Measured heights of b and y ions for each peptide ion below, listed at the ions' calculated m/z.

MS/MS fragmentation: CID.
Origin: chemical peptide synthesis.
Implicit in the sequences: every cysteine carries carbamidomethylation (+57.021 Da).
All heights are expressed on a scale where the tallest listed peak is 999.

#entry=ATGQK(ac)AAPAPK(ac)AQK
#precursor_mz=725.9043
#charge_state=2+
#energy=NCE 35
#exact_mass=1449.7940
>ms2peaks
- 275.171|10 "y2"
- 346.208|30 "y3"
- 358.172|20 "b4"
- 528.278|100 "b5"
- 547.322|30 "y10 2+"
- 599.315|140 "b6"
- 611.351|30 "y11 2+"
- 613.367|290 "y5"
- 639.862|70 "y12 2+"
- 652.852|80 "b13 2+"
- 670.352|270 "b7"
- 684.404|40 "y6"
- 690.386|30 "y13 2+"
- 781.457|999 "y7"
- 838.442|180 "b9"
- 852.494|450 "y8"
- 923.531|270 "y9"
- 1093.636|90 "y10"
- 1105.600|60 "b11"
- 1176.637|30 "b12"
- 1304.696|40 "b13"

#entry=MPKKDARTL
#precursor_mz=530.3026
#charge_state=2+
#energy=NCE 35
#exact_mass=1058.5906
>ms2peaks
- 229.101|40 "b2"
- 352.208|30 "y6 2+"
- 357.195|120 "b3"
- 389.251|10 "y3"
- 414.231|40 "b7 2+"
- 416.256|999 "y7 2+"
- 460.288|460 "y4"
- 464.755|529 "b8 2+"
- 485.290|50 "b4"
- 575.315|310 "y5"
- 600.317|160 "b5"
- 703.410|410 "y6"
- 831.505|100 "y7"
- 928.557|60 "y8"

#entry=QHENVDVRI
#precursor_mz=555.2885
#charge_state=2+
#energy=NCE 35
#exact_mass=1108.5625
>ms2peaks
- 288.203|77 "y2"
- 387.271|999 "y3"
- 489.741|77 "b8 2+"
- 502.298|154 "y4"
- 715.410|77 "y6"
- 723.306|230 "b6"
- 844.452|154 "y7"

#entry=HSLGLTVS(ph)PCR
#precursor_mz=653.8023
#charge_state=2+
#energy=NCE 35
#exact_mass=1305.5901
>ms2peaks
- 225.098|380 "b2"
- 254.648|30 "b5 2+"
- 305.171|10 "b6 2+"
- 335.150|60 "y2"
- 338.182|180 "b3"
- 349.638|20 "y5 2+"
- 354.706|40 "b7 2+"
- 395.204|70 "b4"
- 400.162|10 "y6 2+"
- 432.202|999 "y3"
- 438.205|30 "b8 2+"
- 456.704|20 "y7 2+"
- 485.215|30 "y8 2+"
- 486.731|110 "b9 2+"
- 508.288|529 "b5"
- 541.757|50 "y9 2+"
- 566.746|90 "b10 2+"
- 585.273|110 "y10 2+"
- 599.201|380 "y4"
- 609.336|240 "b6"
- 698.269|220 "y5"
- 708.404|290 "b7"
- 799.317|360 "y6"
- 875.402|10 "b8"
- 912.401|90 "y7"
- 969.422|480 "y8"
- 972.455|10 "b9"
- 1082.506|490 "y9"
- 1132.486|100 "b10"
- 1169.538|180 "y10"

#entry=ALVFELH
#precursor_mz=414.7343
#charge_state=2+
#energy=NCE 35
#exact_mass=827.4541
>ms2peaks
- 185.128|420 "b2"
- 269.161|30 "y2"
- 284.197|240 "b3"
- 322.674|230 "y5 2+"
- 379.216|30 "y6 2+"
- 398.203|70 "y3"
- 431.265|20 "b4"
- 545.272|589 "y4"
- 560.308|20 "b5"
- 644.340|999 "y5"

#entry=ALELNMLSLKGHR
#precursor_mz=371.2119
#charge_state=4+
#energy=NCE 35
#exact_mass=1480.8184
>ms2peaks
- 156.593|130 "y2 2+"
- 185.128|130 "b2"
- 233.142|20 "y6 3+"
- 305.693|40 "y5 2+"
- 314.171|70 "b3"
- 349.209|989 "y6 2+"
- 352.531|60 "y9 3+"
- 390.225|100 "y10 3+"
- 405.751|310 "y7 2+"
- 427.255|999 "b4"
- 433.240|360 "y11 3+"
- 471.271|180 "y8 2+"
- 528.293|30 "y9 2+"
- 541.298|110 "b5"
- 584.835|10 "y10 2+"
- 672.339|140 "b6"

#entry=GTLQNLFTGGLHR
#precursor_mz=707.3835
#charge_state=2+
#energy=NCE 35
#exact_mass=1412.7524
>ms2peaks
- 312.178|110 "y2"
- 400.219|20 "b4"
- 425.262|50 "y3"
- 482.283|130 "y4"
- 507.778|20 "y9 2+"
- 514.262|30 "b5"
- 539.305|390 "y5"
- 571.807|130 "y10 2+"
- 620.328|20 "b12 2+"
- 627.346|120 "b6"
- 628.349|360 "y11 2+"
- 640.353|609 "y6"
- 678.873|40 "y12 2+"
- 774.414|50 "b7"
- 787.421|999 "y7"
- 875.462|40 "b8"
- 900.505|300 "y8"
- 932.484|10 "b9"
- 989.505|10 "b10"
- 1014.548|460 "y9"
- 1102.589|40 "b11"
- 1142.607|80 "y10"
- 1239.648|120 "b12"